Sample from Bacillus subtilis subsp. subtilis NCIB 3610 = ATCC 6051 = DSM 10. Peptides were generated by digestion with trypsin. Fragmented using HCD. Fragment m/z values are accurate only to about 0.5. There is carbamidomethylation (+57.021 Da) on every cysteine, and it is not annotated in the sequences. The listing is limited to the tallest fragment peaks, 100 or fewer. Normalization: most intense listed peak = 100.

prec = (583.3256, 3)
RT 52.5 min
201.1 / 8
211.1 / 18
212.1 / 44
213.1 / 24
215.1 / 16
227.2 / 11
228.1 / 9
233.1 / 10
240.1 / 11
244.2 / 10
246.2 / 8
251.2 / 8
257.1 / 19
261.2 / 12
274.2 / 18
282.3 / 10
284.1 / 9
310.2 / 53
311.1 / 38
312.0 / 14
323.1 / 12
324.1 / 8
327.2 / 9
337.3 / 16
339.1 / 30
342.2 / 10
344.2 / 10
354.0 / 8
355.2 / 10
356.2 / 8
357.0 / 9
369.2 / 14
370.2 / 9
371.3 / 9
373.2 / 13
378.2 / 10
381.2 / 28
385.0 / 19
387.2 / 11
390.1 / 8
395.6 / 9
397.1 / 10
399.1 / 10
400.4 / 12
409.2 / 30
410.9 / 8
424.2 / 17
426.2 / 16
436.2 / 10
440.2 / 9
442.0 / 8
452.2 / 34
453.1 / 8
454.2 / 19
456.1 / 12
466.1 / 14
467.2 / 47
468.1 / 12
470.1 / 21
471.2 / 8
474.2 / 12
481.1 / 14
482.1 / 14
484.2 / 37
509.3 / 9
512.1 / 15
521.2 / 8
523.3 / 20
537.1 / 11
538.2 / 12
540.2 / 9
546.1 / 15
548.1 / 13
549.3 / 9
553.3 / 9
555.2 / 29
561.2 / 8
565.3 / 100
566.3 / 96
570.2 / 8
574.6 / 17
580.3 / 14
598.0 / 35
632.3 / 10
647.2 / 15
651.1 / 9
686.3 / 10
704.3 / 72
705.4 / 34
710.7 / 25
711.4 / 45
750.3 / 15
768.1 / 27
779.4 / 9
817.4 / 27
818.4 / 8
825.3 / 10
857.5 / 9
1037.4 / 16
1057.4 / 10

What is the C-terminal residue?
Lysine, symbol K.

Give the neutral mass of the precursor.
1746.955 Da, found by subtracting 1.00728 from the m/z and multiplying the difference by 3.

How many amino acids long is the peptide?
Its length is 18 residues.

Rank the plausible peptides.
LVGTGGLLGYLGTNDAVK
Certainty: firm, 99%

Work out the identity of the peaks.
246.2 -> y2+, 647.2 -> y6+, 704.3 -> y7+, 817.4 -> y8+, 409.2 -> y8++, 1037.4 -> y10+, 632.3 -> y12++, 711.4 -> b8+, 467.2 -> b6-H2O+, 468.1 -> b6-H2O+ 13C, 705.4 -> y7+ 13C, 818.4 -> y8+ 13C

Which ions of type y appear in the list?
y2, y6, y7, y8, y10 and y12.

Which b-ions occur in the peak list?
b8.